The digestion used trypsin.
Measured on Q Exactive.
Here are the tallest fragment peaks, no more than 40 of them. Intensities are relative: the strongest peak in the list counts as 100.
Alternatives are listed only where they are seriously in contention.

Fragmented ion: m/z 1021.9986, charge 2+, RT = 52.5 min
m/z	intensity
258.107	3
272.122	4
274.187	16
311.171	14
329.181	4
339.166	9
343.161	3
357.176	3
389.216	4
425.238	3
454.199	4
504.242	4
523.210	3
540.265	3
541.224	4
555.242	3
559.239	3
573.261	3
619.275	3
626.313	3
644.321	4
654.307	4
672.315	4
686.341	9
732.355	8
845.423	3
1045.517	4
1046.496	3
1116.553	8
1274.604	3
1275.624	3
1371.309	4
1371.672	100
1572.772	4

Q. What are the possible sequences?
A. EAGVDSLPGTAAEILDDDVR 0.99

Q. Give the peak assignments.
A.
| m/z | ion |
|---|---|
| 274.187 | y2 |
| 389.216 | y3 |
| 504.242 | y4 |
| 619.275 | y5 |
| 732.355 | y6 |
| 845.423 | y7 |
| 1045.517 | y9 |
| 1116.553 | y10 |
| 1274.604 | y12 |
| 1371.672 | y13 |
| 686.341 | y13++ |
| 258.107 | b3 |
| 357.176 | b4 |
| 559.239 | b6 |
| 672.315 | b7 |
| 339.166 | b4-H2O |
| 454.199 | b5-H2O |
| 541.224 | b6-H2O |
| 654.307 | b7-H2O |
| 329.181 | a4 |
| 644.321 | a7 |
| 272.122 | GVD internal |
| 343.161 | AGVD internal |

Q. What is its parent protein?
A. FO synthase (fbiC, A0A9R0P3F5), residues 635 to 654.

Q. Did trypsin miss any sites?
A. It has none.